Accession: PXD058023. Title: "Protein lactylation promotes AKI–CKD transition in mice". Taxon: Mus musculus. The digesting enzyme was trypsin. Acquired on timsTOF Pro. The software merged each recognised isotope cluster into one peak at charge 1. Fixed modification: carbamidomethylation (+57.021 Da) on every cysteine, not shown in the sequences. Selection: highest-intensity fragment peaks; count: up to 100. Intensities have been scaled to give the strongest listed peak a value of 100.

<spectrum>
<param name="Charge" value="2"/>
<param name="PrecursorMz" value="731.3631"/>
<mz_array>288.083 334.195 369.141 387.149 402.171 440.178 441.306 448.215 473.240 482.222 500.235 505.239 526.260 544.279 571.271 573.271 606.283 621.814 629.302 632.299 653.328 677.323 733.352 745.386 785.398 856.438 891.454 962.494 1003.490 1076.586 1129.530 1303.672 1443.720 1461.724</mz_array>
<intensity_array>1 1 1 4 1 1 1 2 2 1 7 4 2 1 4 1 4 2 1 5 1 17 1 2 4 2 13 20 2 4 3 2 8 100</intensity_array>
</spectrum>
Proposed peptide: VGDDIAK(+86.04)ATGDWK (90%)
PTMs: hydroxyisobutyrylation on K7
Formula: C64H100N16O23
Calculated monoisotopic mass: 1460.7147 Da
Precursor error: -2.1 ppm
Explained intensity: 84%
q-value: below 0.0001
Protein: Large ribosomal subunit protein uL11 (Rpl12, P35979)
Position in protein: 42-54
Organism: Mus musculus
Order taken from the database: V1-G2, W12-K13
Interpreted peaks: {"288.08": "internal GDD", "369.14": "b4-H2O", "387.15": "b4", "448.22": "y3", "473.24": "y8-NH3++", "482.22": "b5-H2O", "500.24": "b5", "505.24": "y4", "571.27": "b6", "606.28": "y5", "653.33": "y11++", "677.32": "y6", "785.40": "b7", "856.44": "b8", "891.45": "y7", "962.49": "y8", "1129.53": "b11", "1461.72": "precursor"}